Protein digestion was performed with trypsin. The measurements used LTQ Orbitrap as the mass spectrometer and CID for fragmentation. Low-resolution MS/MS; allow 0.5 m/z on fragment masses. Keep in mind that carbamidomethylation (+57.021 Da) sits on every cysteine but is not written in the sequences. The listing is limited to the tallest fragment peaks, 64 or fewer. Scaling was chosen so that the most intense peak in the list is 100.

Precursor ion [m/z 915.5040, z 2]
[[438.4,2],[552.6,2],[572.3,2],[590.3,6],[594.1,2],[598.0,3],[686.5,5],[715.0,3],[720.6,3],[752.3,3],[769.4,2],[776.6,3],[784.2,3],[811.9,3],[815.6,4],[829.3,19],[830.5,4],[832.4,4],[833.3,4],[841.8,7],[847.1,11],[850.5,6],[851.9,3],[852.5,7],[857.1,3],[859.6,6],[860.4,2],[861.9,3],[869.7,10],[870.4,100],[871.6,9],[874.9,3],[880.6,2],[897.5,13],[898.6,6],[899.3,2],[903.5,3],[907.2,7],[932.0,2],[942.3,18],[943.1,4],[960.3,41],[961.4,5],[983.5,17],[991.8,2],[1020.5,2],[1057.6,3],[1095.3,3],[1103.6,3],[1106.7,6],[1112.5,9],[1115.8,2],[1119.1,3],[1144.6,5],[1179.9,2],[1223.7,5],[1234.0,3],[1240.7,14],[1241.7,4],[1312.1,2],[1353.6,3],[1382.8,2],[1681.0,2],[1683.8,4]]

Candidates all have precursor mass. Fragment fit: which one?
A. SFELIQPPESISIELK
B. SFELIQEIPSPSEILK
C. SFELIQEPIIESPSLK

B

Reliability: very high, 99%
Labelled peaks:
- y8, 870.4
- b8, 960.3
- b7-18, 829.3
- y9, 983.5
- y11, 1240.7
- y10, 1112.5
- y8 isotope, 871.6
- y8-18, 852.5
- b5, 590.3
- b10, 1144.6
- y6, 686.5
- b8 isotope, 961.4
- b15, 1683.8
- b9, 1057.6